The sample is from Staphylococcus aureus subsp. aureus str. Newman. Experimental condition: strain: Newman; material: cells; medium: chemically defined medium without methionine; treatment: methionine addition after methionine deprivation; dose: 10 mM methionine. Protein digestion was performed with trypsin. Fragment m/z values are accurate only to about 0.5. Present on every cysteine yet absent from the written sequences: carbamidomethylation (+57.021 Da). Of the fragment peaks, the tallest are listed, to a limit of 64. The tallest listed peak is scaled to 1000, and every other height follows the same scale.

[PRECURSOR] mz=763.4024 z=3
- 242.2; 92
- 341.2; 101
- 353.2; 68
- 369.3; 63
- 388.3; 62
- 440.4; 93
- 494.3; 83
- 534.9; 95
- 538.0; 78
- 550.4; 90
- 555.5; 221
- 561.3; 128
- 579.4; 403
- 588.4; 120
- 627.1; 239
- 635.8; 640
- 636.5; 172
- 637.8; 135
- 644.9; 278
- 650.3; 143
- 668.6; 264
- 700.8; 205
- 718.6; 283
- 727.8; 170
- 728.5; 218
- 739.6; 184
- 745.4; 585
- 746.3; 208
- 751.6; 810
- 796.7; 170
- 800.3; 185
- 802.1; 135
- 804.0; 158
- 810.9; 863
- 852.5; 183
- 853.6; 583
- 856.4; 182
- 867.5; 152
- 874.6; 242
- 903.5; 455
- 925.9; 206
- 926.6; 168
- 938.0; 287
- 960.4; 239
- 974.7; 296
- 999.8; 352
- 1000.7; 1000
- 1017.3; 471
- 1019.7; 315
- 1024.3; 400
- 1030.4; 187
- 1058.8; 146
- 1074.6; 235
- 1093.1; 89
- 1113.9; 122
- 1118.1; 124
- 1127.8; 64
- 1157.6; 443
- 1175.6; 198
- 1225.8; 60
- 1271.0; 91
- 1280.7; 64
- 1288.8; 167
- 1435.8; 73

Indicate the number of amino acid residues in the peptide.
It has 22 residues.

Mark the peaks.
y2 at 242.2, y3 at 341.2, b4-18 at 353.2, b8^2+ at 388.3, y4 at 440.4, b11^2+ at 538.0, y5 at 555.5, b12-18^2+ at 579.4, b12^2+ at 588.4, b13-18^2+ at 635.8, b13^2+ at 644.9, y6 at 668.6, b14^2+ at 718.6, y7 at 739.6, b16-18^2+ at 802.1, b16^2+ at 810.9, y8 at 853.6, b17^2+ at 867.5, b9 at 874.6, b19^2+ at 974.7, y9 at 1000.7, b20^2+ at 1024.3, b21-18^2+ at 1058.8, b11 at 1074.6, y10 at 1113.9, b12-18 at 1157.6, b12 at 1175.6, b13 at 1288.8, b14 at 1435.8

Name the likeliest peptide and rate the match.
IGTVGSMEVAETIFNALDVVSK[+8.0142]
ID confidence: 0.99

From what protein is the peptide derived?
UPF0340 protein NWMN_2018 (NWMN_2018, A6QIV8), residues 37 to 58.

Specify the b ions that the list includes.
b8, b9, b11, b12, b13, b14, b16, b17, b19 and b20.

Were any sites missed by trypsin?
Zero missed sites.

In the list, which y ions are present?
y2, y3, y4, y5, y6, y7, y8, y9 and y10.